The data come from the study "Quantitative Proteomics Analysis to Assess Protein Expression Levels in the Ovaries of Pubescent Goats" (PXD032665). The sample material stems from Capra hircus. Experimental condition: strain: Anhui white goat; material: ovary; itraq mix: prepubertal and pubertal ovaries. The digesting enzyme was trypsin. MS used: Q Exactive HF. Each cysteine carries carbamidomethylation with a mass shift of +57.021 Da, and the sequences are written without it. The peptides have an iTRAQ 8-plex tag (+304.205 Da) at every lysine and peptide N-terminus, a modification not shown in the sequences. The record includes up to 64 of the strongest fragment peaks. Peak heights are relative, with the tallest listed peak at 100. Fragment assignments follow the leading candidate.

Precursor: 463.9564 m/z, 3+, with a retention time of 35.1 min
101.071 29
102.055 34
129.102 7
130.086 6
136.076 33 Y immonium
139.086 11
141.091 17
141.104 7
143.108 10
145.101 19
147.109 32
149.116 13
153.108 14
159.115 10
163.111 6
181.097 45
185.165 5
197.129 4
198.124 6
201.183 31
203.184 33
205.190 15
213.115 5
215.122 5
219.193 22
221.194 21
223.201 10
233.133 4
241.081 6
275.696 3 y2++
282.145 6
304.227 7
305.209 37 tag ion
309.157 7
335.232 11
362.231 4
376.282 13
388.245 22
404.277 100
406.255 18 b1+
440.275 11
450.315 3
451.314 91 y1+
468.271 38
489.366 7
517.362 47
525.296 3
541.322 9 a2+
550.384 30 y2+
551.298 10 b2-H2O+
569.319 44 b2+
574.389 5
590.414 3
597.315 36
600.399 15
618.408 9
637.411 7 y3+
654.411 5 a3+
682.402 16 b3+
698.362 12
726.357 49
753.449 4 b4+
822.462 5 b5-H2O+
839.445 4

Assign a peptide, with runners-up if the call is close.
#1 TYLASVK	99%

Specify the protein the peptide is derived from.
Bridging integrator 1 (A0A8C2RNN9), residues 67 to 73 (shared; other genes: 9).